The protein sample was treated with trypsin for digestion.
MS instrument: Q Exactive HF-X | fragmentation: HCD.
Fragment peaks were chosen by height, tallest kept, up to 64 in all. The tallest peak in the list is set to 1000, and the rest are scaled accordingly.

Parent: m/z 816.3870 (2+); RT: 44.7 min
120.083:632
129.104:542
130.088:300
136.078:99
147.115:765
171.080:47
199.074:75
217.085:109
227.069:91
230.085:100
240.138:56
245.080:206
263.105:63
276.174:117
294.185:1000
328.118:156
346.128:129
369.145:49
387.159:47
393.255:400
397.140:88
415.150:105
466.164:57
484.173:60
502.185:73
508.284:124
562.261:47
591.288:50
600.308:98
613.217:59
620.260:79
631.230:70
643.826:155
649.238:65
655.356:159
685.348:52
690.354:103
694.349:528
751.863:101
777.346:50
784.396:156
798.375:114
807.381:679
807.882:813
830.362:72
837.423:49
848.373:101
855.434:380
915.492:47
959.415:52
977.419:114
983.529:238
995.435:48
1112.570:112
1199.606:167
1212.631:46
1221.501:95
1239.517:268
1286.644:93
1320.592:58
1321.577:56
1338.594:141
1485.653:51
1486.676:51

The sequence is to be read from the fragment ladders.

With m/z 816.3870 and charge 2+, the precursor has a neutral mass of 1630.759 Da.

Stepping through the y ions from the C-terminus, beginning from water plus a proton (19.018):
y1 147.115: +128.097 = K
y2 294.185: +147.070 = F
y3 393.255: +99.070 = V
y4 508.284: +115.029 = D
y5 655.356: +147.072 = F
y6 784.396: +129.040 = E
y7 855.434: +71.038 = A
y8 983.529: +128.095 = K
y9 1112.570: +129.041 = E
y10 1199.606: +87.036 = S
y11 1286.644: +87.038 = S
Spacing between the final y ion and MH+: 345.12 = a gap of unknown composition

b series (read from the N-terminus; start 1.007, a proton):
b2 245.080: +244.073 = a gap, perhaps D + E, or M(+15.99) + P
b3 346.128: +101.048 = T
b? 649.238: +303.110 = a gap of unknown composition
b? 848.373: +199.135 = a gap, perhaps A + K
b? 977.419: +129.046 = E
b? 1239.517: +262.098 = a gap, perhaps D + F, or M + M
b? 1338.594: +99.077 = V
b? 1485.653: +147.059 = F
Mass difference, last b ion to MH+ minus H2O: 128.10 = K

These singly charged ions give only part of the sequence: (244.073 Da)TSSEKAEFDVFK.

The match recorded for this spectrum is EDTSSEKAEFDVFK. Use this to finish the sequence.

244.073 = ED (calculated 244.070)
Calculated mass 1630.736 Da; observed 1630.759 Da.

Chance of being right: 0.99
Ions assigned:
imm(F) 120.083
y1-H2O 129.104
y1-NH3 130.088
y1 147.115
a2 217.085
b2-H2O 227.069
b2 245.080
FD internal 263.105
y2-H2O 276.174
y2 294.185
b3-H2O 328.118
b3 346.128
y3 393.255
b4-H2O 415.150
b5-H2O 502.185
y4 508.284
y10++ 600.308
b11++ 620.260
b6-H2O 631.230
y11++ 643.826
b6 649.238
y5 655.356
y12-H2O++ 685.348
y12++ 694.349
y13++ 751.863
y6 784.396
precursor-H2O++ 807.381
precursor-H2O++ isotope 807.882
b8-H2O 830.362
y7-H2O 837.423
b8 848.373
y7 855.434
b9-H2O 959.415
b9 977.419
y8 983.529
y9 1112.570
y10 1199.606
b11-H2O 1221.501
b11 1239.517
y11 1286.644
b12 1338.594
b13 1485.653